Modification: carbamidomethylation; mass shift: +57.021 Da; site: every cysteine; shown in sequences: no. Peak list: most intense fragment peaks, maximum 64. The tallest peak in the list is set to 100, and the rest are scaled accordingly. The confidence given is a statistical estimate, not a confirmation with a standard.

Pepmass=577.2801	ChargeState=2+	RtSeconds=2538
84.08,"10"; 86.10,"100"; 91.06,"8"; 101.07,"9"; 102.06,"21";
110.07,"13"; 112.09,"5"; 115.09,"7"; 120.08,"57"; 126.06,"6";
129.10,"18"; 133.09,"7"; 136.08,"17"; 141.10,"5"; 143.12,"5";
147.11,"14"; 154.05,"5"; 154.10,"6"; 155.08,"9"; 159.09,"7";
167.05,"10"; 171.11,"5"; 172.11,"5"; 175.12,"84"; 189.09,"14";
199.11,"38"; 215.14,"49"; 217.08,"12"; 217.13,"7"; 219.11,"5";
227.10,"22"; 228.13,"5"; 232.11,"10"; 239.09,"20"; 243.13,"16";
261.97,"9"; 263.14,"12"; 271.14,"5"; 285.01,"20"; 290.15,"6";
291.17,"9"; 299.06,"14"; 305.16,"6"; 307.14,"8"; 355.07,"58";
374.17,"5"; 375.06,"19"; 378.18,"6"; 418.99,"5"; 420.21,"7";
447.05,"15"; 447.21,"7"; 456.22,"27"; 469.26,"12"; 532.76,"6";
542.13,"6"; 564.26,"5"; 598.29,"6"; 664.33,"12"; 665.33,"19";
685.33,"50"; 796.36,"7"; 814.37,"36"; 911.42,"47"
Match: LEPESEFFR [99%]
Formula: C53H76N12O17 | Monoisotopic mass: 1152.5451 Da | Precursor mass error: +0.4 ppm | Bonds covered: 6 of 8 | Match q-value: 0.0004 | From protein: Angiopoietin like 1 (ANGPTL1, A0A8C0QBS2) | Protein positions: 399-407 | Taxon: Canis lupus | Neutral mass: 1152.546 Da
Explained peaks: 86.10 (imm L/I), 102.06 (imm E), 112.09 (imm R-NH3), 120.08 (imm F), 175.12 (y1), 189.09 (internal ES-CO), 199.11 (internal EP-CO), 215.14 (a2), 217.08 (internal ES), 227.10 (internal EP), 243.13 (b2), 305.16 (y2-NH3), 447.21 (y7-H2O^2+), 456.22 (y7^2+), 469.26 (y3), 598.29 (y4), 685.33 (y5), 796.36 (y6-H2O), 814.37 (y6), 911.42 (y7)

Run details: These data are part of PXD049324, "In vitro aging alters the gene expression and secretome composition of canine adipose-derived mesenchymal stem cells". The sample was obtained from Canis lupus familiaris. Experimental condition: strain: adipose-derived mesenchymal stem cells; material: secretome (conditioned culture medium); health: healthy donor; medium: serum-free DMEM low glucose, 48 h; extract: TCA/deoxycholate protein precipitation, trypsin digest. Proteins were subjected to digestion with trypsin. Acquired on Q Exactive Plus.